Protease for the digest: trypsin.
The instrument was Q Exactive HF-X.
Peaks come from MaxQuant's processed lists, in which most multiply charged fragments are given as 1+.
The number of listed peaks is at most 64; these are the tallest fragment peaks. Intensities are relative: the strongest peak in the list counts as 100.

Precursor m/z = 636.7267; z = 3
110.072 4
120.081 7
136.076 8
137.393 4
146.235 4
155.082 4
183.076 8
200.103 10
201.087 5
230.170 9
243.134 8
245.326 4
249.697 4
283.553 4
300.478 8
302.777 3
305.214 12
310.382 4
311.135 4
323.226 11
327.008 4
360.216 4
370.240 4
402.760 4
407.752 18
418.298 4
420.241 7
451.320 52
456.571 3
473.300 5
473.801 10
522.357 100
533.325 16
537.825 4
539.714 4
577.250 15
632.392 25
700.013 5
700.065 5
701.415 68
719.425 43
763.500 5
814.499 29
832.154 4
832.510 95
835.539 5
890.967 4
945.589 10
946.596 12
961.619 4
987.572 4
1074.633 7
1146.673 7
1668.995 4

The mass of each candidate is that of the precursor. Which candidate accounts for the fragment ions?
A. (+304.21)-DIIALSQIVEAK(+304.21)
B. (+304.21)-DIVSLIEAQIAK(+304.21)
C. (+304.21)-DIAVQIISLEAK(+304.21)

(+304.21)-DIVSLIEAQIAK(+304.21), listed as B. Compare the matched b and y ions: 4 for A, 10 for B and 4 for C.

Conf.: 99%
Peaks accounted for: {"451.32": "y1", "522.36": "y2", "763.50": "y4", "420.24": "b1", "533.33": "b2", "632.39": "b3", "719.43": "b4", "832.51": "b5", "945.59": "b6", "1074.63": "b7", "701.42": "b4-H2O", "814.50": "b5-H2O", "183.08": "internal-EA-H2O", "200.10": "internal-AQ", "201.09": "internal-EA", "243.13": "internal-IE", "305.21": "tag ion", "946.60": "b6 M+1"}